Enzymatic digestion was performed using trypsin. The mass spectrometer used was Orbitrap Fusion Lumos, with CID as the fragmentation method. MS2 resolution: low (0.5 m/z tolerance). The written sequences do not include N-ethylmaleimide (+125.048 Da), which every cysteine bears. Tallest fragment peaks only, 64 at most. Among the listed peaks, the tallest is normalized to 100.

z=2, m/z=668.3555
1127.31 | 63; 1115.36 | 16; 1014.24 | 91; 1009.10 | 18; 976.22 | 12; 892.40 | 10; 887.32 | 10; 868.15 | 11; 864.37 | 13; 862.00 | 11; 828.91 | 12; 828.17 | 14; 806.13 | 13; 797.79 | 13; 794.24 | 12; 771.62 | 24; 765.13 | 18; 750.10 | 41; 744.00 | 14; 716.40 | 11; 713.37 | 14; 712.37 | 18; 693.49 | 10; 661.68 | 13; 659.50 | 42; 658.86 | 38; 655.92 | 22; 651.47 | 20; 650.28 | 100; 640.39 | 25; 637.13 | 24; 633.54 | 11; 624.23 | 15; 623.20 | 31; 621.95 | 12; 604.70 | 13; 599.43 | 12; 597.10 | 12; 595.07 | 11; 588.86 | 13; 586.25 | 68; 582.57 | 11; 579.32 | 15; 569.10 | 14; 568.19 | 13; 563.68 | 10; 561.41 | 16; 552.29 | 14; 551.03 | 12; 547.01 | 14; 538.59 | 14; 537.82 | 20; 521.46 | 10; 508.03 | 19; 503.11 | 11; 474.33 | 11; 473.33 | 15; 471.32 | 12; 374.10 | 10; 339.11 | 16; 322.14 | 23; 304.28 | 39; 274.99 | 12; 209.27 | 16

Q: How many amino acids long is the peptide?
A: 11 residues.

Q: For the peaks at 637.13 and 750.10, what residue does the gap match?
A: Delta = 112.97; match: leucine or isoleucine (L/I) (residue mass 113.08).

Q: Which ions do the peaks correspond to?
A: 586.25 -> y5; 828.17 -> y7; 1014.24 -> y8; 1127.31 -> y9; 322.14 -> b3; 508.03 -> b4; 637.13 -> b5; 750.10 -> b6; 976.22 -> b8; 569.10 -> y5-NH3; 659.50 -> p-H2O++

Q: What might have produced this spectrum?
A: HAIWEIPENVK
Probability: 0.99

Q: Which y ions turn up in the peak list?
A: y5, y7, y8 and y9.

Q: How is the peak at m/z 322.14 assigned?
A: For m/z 322.14, the assignment is b3: the first 3 residues (HAI), charge 1+.

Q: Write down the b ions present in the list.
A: b3, b4, b5, b6 and b8.